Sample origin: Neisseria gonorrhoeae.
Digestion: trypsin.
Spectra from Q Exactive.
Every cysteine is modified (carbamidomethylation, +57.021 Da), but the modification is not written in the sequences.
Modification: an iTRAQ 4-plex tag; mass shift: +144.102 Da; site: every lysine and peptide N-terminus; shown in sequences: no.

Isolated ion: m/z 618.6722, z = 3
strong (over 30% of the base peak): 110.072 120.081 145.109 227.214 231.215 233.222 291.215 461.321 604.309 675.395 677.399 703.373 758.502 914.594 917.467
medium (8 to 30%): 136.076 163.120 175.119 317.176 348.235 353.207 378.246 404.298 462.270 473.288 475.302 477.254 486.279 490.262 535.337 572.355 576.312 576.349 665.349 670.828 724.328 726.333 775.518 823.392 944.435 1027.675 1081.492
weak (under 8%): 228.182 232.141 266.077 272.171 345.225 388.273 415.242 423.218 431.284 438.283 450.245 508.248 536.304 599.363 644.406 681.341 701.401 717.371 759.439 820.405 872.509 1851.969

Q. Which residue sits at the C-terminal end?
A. It is lysine (K).

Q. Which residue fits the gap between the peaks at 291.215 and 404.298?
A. For a gap of 113.083, the match is leucine or isoleucine (L/I), with residue mass 113.084.

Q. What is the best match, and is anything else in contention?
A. AHHNVVDFLTDGLK
Reliability: secure

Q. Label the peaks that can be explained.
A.
110.07,Imm-H
120.08,Imm-F
145.11,whole tag
291.22,y1
353.21,b2
404.30,y2
450.25,int HNVV
461.32,y3
462.27,a3
490.26,b3
576.31,a4
576.35,y4
604.31,b4
677.40,y5
703.37,b5
917.47,b7

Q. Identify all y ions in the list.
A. y1, y2, y3, y4 and y5.

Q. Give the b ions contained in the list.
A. b2, b3, b4, b5 and b7.

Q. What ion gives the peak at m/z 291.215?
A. What appears at m/z 291.215 is y1, namely the last residue (K), charge 1+.

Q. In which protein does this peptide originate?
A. Glutamine--fructose-6-phosphate aminotransferase [isomerizing] (glmS, Q5F584), residues 10 to 23.